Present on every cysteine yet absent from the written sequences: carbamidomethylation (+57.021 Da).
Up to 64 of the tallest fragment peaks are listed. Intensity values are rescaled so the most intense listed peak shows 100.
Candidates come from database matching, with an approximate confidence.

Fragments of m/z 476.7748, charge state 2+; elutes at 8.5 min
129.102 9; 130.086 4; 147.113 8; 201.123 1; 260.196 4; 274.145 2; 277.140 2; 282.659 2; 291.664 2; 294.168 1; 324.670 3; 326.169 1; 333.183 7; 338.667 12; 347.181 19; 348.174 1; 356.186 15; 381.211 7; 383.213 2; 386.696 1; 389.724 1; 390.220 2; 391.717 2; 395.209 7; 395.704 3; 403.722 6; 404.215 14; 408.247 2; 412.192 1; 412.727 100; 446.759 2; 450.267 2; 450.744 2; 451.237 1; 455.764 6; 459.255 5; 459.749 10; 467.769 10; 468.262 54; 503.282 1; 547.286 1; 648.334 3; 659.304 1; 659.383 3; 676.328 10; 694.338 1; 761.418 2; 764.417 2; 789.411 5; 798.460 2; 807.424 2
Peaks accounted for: y1-H2O 129.102 | y1-NH3 130.086 | y1 147.113 | y2 260.196 | b4-NH3²⁺ 274.145 | b2-NH3 277.140 | b4²⁺ 282.659 | b2 294.168 | b5-NH3²⁺ 338.667 | b5²⁺ 347.181 | b6-NH3²⁺ 395.209 | b6²⁺ 403.722 | y6²⁺ 408.247 | b3 450.267 | p-H2O²⁺ 467.769 | p-NH3²⁺ 468.262 | y4 503.282 | b4-NH3 547.286 | y5 659.383 | b5-NH3 676.328 | b6-NH3 789.411 | y6-NH3 798.460
Candidate sequences: {"HRRNELK": "very strong"}
Modified residues: none; Elemental formula: C39H69N17O11; Theoretical neutral mass: 951.5362 Da; Mass error: -1.3 ppm; Explained intensity: 45%; Species: Trichoplusia ni; Precursor neutral mass: 951.535 Da; Stretches of unproven order: none

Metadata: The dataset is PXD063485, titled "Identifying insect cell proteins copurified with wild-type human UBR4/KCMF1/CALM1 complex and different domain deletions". The sample under study is from Trichoplusia ni. The sample: strain: High Five cells; material: purified recombinant human UBR4/KCMF1/CALM1 complex with copurified insect proteins; extract: HisTrap affinity and size-exclusion purification. Digestion: trypsin. The measurements used Orbitrap Exploris 480 as the mass spectrometer and HCD for fragmentation.